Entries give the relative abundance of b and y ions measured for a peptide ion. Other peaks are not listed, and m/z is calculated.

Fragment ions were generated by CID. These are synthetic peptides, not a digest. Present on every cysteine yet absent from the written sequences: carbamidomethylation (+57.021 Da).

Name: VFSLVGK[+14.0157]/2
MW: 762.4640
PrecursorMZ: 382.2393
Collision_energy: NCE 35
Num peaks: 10
218.1499 3 y2
247.1441 43 b2
317.2183 5 y3
332.7050 2 y6 2+
334.1761 3 b3
430.3024 5 y4
447.2602 1 b4
517.3344 100 y5
546.3286 1 b5
664.4028 8 y6

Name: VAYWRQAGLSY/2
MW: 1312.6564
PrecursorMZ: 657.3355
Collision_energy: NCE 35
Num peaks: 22
269.1132 55 y2
334.1761 4 b3
382.1973 5 y3
402.7112 1 b6 2+
438.2298 1 b7 2+
439.2187 10 y4
510.2558 9 y5
520.2554 5 b4
523.2825 21 b9 2+
566.7985 68 b10 2+
572.2827 74 y9 2+
607.8013 6 y10 2+
638.3144 6 y6
676.3566 9 b5
794.4155 19 y7
804.4152 11 b6
875.4523 47 b7
932.4737 16 b8
980.4948 19 y8
1045.5577 100 b9
1132.5898 8 b10
1143.5582 13 y9

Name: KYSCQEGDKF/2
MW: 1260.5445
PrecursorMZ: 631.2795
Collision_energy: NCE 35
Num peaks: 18
292.1656 10 b2
294.1812 18 y2
379.1976 5 b3
409.2082 2 y3
466.2296 18 y4
539.2283 18 b4
548.7401 7 b9 2+
567.2321 3 y9 2+
595.2722 8 y5
667.2868 10 b5
723.3308 3 y6
796.3294 31 b6
853.3509 13 b7
883.3615 8 y7
968.3778 100 b8
970.3935 51 y8
1096.4728 15 b9
1133.4568 58 y9